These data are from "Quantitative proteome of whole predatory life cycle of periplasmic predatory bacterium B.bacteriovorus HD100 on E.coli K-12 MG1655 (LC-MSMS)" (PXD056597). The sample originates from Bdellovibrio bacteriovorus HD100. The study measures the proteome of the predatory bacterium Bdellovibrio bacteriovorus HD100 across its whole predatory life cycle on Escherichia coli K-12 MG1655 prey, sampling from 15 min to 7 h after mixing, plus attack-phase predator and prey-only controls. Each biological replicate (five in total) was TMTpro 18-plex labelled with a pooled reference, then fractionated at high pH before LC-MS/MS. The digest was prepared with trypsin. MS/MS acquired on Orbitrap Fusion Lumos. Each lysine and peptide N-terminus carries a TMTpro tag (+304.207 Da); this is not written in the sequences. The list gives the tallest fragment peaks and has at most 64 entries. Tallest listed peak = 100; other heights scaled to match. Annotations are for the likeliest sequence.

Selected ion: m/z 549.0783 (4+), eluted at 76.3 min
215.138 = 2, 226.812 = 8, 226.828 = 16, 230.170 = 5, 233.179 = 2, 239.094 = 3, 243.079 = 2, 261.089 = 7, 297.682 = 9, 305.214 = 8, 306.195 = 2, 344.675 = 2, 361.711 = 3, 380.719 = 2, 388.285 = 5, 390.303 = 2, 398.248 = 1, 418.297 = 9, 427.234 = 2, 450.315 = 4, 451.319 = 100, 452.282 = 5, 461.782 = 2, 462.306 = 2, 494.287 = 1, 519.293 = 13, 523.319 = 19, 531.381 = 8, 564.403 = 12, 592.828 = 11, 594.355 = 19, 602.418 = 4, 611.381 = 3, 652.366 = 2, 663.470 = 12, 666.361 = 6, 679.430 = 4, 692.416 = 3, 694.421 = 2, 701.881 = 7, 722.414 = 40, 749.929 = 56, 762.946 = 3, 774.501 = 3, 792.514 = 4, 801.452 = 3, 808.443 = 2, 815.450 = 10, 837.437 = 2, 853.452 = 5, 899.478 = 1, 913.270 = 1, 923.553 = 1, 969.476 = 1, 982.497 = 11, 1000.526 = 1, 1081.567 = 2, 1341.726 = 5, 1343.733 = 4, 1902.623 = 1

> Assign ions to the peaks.
451.319 -> y1 +K, 564.403 -> y2 +I, 418.297 -> b1 +I, 531.381 -> b2 +I, 602.418 -> b3 +A, 774.501 -> b5 +AT, 692.416 -> b10^2+, 749.929 -> b11^2+ +D, 815.450 -> b12^2+ +M, 701.881 -> y9-NH3^2+, 390.303 -> a1, 305.214 -> tag ion

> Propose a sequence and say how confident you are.
* IIAATNRPLEDMIK | almost certain

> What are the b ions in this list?
b1, b2, b3, b5, b10, b11 and b12.